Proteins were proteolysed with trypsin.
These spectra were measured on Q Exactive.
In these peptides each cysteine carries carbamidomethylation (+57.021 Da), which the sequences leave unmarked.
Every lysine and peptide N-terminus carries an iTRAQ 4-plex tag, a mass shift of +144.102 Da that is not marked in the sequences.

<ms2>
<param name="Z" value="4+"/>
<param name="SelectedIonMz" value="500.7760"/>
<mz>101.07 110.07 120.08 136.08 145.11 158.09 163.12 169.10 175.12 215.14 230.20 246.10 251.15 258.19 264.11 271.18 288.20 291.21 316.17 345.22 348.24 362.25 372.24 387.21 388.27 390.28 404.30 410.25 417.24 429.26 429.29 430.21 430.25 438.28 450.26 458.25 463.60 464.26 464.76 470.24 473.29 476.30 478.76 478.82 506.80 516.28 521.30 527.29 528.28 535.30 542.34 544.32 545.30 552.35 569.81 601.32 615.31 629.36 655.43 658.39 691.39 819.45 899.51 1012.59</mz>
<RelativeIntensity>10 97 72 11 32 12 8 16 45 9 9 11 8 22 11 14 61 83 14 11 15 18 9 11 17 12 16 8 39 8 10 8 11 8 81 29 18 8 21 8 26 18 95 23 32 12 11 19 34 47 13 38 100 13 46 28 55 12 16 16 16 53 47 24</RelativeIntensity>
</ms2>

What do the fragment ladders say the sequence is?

The 4+ precursor ion, m/z 500.7760, has neutral mass 1999.075 Da.

Reading from the C-terminal end, the y series starts at water plus a proton (19.018):
y1 175.12: +156.10 = R
y2 288.20: +113.08 = L/I
y3 417.24: +129.04 = E
y4 545.30: +128.06 = Q
y5 658.39: +113.09 = L/I
From the last y ion up to MH+: 1341.69 = a gap that this step does not resolve

Beginning at a proton (1.007), read the b ions from the N-terminus:
b1 258.19: +257.18 = L/I with the terminal +144.10
b2 345.22: +87.03 = S
b3 473.29: +128.07 = Q
b4 544.32: +71.03 = A
b5 691.39: +147.07 = F
b6 819.45: +128.06 = Q

Joining the ladders at b 819.45 and y 658.39: 523.25 = a gap that this step does not resolve

Reading, N- to C-terminus: LSQAFQ[523.25]LQELR (unresolved stretches are given as masses). L is written for L/I.

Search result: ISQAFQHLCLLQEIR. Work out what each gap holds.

HLC[+57.0215]L accounts for the 523.25 gap (calc. 523.258).
The whole peptide comes to 1999.080 Da, against 1999.075 measured.

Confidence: 0.99
Peak assignments:
175.12  y1
288.20  y2
417.24  y3
545.30  y4
658.39  y5
258.19  b1
345.22  b2
473.29  b3
544.32  b4
691.39  b5
819.45  b6
478.76  b7++
535.30  b8++
615.31  b9++
158.09  y1-NH3
271.18  y2-NH3
528.28  y4-NH3
527.29  b4-NH3
470.24  b7-NH3++
230.20  a1
251.15  int(HL)
101.07  immonium Q
110.07  immonium H
120.08  immonium F
145.11  intact tag